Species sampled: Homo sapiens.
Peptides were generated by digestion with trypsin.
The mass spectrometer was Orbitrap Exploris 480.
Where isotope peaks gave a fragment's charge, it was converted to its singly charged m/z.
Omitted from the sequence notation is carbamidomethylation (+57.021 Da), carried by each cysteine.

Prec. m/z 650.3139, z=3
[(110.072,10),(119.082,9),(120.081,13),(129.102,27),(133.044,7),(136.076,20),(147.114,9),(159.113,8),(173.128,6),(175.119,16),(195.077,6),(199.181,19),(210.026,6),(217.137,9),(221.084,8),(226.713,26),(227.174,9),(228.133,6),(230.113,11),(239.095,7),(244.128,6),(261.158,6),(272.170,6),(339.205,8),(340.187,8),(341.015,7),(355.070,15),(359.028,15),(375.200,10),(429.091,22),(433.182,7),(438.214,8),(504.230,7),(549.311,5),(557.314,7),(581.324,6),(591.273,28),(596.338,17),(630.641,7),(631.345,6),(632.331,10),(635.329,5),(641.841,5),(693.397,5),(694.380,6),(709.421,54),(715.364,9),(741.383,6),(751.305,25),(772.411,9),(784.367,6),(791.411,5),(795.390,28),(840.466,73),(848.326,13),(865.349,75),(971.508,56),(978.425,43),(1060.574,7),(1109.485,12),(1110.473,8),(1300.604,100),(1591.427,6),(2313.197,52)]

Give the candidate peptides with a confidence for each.
KQPELLMMLNCSENNK
ID confidence: 0.99

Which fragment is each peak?
129.102 [y1-H2O], 133.044 [imm. C(cam)], 147.114 [y1], 199.181 [int LL-CO], 227.174 [int LL], 228.133 [int LN], 244.128 [y2-NH3], 261.158 [y2], 340.187 [int PEL], 375.200 [y3], 433.182 [y7++], 591.273 [y5], 596.338 [b5], 709.421 [b6], 751.305 [y6], 840.466 [b7], 848.326 [y7-NH3], 865.349 [y7], 971.508 [b8], 978.425 [y8], 1109.485 [y9]